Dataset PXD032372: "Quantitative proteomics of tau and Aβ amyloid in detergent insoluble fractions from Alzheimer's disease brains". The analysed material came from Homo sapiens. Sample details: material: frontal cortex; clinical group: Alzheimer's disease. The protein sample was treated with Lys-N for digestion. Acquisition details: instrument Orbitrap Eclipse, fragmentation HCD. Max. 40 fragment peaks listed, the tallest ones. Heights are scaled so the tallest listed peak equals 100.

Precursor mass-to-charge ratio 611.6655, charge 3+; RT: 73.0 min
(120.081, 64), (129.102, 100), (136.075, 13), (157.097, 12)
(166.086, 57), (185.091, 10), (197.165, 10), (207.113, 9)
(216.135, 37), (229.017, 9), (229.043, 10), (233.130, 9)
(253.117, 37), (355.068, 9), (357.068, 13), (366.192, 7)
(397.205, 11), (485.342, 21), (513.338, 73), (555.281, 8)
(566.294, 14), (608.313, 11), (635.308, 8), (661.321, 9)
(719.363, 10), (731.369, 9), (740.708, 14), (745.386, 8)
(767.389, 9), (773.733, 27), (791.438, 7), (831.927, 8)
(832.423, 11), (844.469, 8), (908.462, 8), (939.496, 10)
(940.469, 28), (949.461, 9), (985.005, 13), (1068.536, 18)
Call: KLSALPPEGGKPYLESF (confidence 90%)
Modifications: none
Monoisotopic mass: 1831.9720 Da
Error: +1.5 ppm
Intensity explained: 40%
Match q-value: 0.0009
Protein match: Reticulon-4 (RTN4, Q9NQC3)
Protein positions: 787-803
Taxon: Homo sapiens
Neutral mass: 1831.975 Da
Fragment matches:
* 166.086 = y1
* 253.117 = y2
* 940.469 = y8
* 513.338 = b5
* 485.342 = a5
* 566.294 = int PPEGGK
* 120.081 = immonium F
* 136.075 = immonium Y